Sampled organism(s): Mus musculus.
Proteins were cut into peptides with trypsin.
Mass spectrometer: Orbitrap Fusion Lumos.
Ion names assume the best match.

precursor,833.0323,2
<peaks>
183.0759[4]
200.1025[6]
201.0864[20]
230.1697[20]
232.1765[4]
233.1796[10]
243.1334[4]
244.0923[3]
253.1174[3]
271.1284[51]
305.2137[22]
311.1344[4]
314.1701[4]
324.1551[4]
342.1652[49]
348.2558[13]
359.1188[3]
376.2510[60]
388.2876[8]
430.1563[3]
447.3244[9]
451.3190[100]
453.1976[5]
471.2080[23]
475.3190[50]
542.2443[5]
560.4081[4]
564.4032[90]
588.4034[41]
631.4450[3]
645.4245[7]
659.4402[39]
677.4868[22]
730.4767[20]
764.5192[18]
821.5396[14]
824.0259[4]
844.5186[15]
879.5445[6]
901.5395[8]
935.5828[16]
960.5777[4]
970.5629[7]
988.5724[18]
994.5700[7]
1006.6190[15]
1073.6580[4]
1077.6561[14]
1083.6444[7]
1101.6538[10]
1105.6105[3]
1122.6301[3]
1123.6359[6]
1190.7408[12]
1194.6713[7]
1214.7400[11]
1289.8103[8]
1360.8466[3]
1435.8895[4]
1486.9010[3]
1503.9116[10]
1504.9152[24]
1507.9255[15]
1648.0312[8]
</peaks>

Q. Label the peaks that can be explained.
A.
451.32  y1
564.40  y2
677.49  y3
764.52  y4
821.54  y5
935.58  y6
1006.62  y7
1077.66  y8
1190.74  y9
1289.81  y10
376.25  b1
475.32  b2
588.40  b3
659.44  b4
730.48  b5
844.52  b6
901.54  b7
988.57  b8
1101.65  b9
1214.74  b10
970.56  b8-H2O
1083.64  b9-H2O
348.26  a1
447.32  a2
560.41  a3
631.45  a4
960.58  a8
1073.66  a9
824.03  precursor-H2O 2+
305.21  intact tag

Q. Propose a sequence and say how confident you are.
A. [+304.2071]-AVLAANGSILK[+304.2071]
Chance of being right: 99%

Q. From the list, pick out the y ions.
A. y1, y2, y3, y4, y5, y6, y7, y8, y9 and y10.

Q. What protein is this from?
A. NADPH-dependent 3-keto-steroid reductase Hsd3b4 (Hsd3b4, Q61767), residues 165 to 175 (not unique: other genes encoding it, 1).

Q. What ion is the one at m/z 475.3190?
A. The peak at m/z 475.3190 belongs to b2, i.e. the first 2 residues (AV), charge 1+.